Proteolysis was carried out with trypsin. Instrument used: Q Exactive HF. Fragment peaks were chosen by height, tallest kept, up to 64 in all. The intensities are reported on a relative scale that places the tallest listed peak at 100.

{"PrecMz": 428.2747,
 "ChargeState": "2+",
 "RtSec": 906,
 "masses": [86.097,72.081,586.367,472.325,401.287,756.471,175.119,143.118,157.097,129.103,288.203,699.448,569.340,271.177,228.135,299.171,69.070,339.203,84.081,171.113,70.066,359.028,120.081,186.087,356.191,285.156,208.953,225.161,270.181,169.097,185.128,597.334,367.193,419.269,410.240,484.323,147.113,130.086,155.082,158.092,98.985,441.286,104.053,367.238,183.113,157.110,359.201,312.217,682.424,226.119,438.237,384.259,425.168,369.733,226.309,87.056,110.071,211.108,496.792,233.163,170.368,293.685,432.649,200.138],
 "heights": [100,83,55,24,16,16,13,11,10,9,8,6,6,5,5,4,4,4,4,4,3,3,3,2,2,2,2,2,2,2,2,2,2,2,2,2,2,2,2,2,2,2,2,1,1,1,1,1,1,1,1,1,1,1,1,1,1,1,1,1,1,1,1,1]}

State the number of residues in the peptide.
Residue count: 8.

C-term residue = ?
Arginine, R.

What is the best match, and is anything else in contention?
VGINALLR
P(correct): 0.99

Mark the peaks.
86.097  immonium L/I
72.081  immonium V
586.367  y5
472.325  y4
401.287  y3
756.471  y7
175.119  y1
143.118  int GI-CO
157.097  b2
129.103  a2
288.203  y2
699.448  y6
569.340  y5-NH3
271.177  y2-NH3
228.135  int IN
299.171  int INA
171.113  int GI
186.087  int NA
356.191  int GINA
285.156  int GIN
270.181  b3
185.128  int AL
367.193  b4-NH3
419.269  prec-H2O(2+)
158.092  y1-NH3
157.110  y1-H2O
682.424  y6-NH3
438.237  b5-NH3
384.259  y3-NH3
87.056  immonium N
293.685  y5(2+)
200.138  int IN-CO

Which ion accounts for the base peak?
The ion immonium L/I accounts for m/z 86.097: the immonium ion of leucine or isoleucine.

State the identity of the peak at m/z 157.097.
For m/z 157.097, the assignment is b2: the first 2 residues (VG), charge 1+.

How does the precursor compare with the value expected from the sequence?
Theoretical m/z 428.2742; mass error +1.2 ppm.

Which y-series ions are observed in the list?
y1, y2, y3, y4, y5, y6 and y7.